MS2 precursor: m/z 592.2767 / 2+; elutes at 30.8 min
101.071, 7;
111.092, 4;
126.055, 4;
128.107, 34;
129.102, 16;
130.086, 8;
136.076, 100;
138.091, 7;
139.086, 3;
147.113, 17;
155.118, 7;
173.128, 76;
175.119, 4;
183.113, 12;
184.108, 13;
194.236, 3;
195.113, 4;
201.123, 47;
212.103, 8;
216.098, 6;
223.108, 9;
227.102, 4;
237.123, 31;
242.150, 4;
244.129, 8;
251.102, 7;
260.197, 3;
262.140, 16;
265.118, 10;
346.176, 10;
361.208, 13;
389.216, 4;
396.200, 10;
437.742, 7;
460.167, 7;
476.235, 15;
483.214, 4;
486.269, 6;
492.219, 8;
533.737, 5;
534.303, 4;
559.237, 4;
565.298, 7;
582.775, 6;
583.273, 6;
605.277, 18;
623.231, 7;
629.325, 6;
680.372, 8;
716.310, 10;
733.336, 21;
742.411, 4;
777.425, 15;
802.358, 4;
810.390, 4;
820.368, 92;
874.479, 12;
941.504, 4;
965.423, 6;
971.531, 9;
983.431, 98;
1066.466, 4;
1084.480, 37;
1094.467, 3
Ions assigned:
| m/z | ion |
|---|---|
| 136.076 | immonium Y |
| 983.431 | y8 |
| 820.368 | y7 |
| 173.128 | a2 |
| 201.123 | b2 |
| 1084.480 | y9 |
| 237.123 | TY-CO internal |
| 733.336 | y6 |
| 605.277 | y5 |
| 147.113 | y1 |
| 262.140 | y2 |
| 129.102 | y1-H2O |
| 476.235 | y4 |
| 361.208 | y3 |
| 183.113 | b2-H2O |
| 346.176 | b3-H2O |
| 716.310 | y6-NH3 |
| 265.118 | TY internal |
| 223.108 | YS-CO internal |
| 130.086 | y1-NH3 |
| 244.129 | y2-H2O |
| 492.219 | y8^2 |
| 460.167 | SQED internal |
| 251.102 | YS internal |
| 101.071 | immonium Q |
| 583.273 | prec-H2O^2 |
| 216.098 | SQ internal |
| 965.423 | y8-H2O |
| 533.737 | y9-H2O^2 |
| 1066.466 | y9-H2O |
| 802.358 | y7-H2O |
| 483.214 | y8-H2O^2 |
Peptide matches:
1. VTYSQEDVDK | near certain, 99%
Chemical formula: C50H78N12O21; Theoretical neutral mass: 1182.5404 Da; Error: -1.4 ppm; Explained intensity: 77%; Backbone bonds with an ion: 9 of 9; Protein: Cytosolic phospholipase A2 beta (PLA2G4B, P0C869); Residues: 739-748; Species: Homo sapiens; Stretches of unproven order: none

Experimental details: The sample was obtained from Homo sapiens. Digestion was done with trypsin. MS/MS fragmentation: HCD.